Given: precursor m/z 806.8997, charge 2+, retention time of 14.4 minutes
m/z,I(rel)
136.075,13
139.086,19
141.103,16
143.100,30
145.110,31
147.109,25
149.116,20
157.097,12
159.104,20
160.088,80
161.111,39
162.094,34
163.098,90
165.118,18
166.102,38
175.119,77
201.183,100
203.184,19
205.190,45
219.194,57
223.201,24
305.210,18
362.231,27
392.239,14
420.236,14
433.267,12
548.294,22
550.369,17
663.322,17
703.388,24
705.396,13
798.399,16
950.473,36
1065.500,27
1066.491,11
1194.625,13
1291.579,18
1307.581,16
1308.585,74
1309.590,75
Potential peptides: {"[iTRAQ8plex]-GADDSMTLQSQR": "90%"}
Mods: an iTRAQ 8-plex tag on the N-terminus; Explained intensity: 20%; From protein: Histone deacetylase complex subunit SAP18 (A0A3Q1G1N6); Position in protein: 113-124; Protein's organism: Acanthochromis polyacanthus
Peak annotations: y1 175.119; y8 950.473; y9 1065.500; b1 362.231; b2 433.267; b3 548.294; b4 663.322; precursor-NH3++ 798.399; intact tag 305.210

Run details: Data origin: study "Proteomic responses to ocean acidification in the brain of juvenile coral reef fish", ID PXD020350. Taxonomy: Acanthochromis polyacanthus. Proteins were proteolysed with trypsin. Data were collected on Q Exactive HF.